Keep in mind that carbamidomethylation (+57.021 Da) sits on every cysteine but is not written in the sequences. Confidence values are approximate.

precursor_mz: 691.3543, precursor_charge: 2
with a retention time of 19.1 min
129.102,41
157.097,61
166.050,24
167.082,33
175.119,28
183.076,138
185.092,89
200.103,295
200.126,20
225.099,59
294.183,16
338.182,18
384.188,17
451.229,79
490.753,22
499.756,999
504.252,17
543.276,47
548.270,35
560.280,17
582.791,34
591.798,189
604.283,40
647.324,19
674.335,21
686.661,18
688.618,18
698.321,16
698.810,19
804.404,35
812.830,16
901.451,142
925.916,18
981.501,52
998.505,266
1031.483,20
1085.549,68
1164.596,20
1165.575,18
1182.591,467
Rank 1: AQPSPPTVYHER (prob. 0.90)
Modifications: none; Elemental formula: C61H92N18O19; Calculated mass: 1380.6786 Da; Intensity explained: 85%; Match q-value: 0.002; Protein: Josephin-2 (JOSD2, Q8TAC2); Measured neutral mass: 1380.694 Da; Peptide ends: one end was not made by the enzyme
Fragment ions:
- int. PS-CO, 157.097
- int. PS-H2O, 167.082
- y1, 175.119
- b2-NH3, 183.076
- int. PS, 185.092
- b2, 200.103
- b4, 384.188
- y7 2+, 451.229
- y8-H2O 2+, 490.753
- y8 2+, 499.756
- y9 2+, 543.276
- b6-H2O, 560.280
- y10-H2O 2+, 582.791
- y10 2+, 591.798
- y4, 604.283
- y6, 804.404
- y7, 901.451
- y8, 998.505
- y10-NH3, 1165.575
- y10, 1182.591

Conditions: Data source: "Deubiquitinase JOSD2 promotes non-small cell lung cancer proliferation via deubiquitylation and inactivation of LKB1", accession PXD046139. Sample: Homo sapiens. Protease used: trypsin. For these measurements the instrument was Q Exactive Plus and fragmentation was done by HCD.